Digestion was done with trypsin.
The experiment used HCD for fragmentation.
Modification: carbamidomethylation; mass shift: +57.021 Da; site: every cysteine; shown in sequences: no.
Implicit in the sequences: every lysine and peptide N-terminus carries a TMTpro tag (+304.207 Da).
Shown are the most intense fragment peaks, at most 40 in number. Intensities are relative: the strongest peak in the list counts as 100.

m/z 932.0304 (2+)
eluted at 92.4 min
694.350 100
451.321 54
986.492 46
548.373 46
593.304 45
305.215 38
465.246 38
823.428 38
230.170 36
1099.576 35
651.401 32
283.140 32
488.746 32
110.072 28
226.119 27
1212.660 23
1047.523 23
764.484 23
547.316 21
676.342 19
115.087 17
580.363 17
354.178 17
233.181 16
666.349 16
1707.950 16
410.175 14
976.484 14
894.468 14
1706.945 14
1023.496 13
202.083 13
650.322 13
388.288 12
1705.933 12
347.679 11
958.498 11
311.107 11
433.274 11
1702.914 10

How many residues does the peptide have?
The peptide is 11 residues long.

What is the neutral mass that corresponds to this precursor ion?
1862.046 Da, obtained as 2 × (m/z − 1.00728).

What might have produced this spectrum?
GANFEYIIAEK, probability 99%

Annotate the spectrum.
[(451.321, "y1"), (986.492, "b6"), (305.215, "tag ion"), (823.428, "b5"), (1099.576, "b7"), (651.401, "y3"), (1212.660, "b8"), (764.484, "y4"), (547.316, "b3"), (580.363, "y2"), (958.498, "a6"), (433.274, "b2")]

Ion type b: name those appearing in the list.
b2, b3, b5, b6, b7 and b8.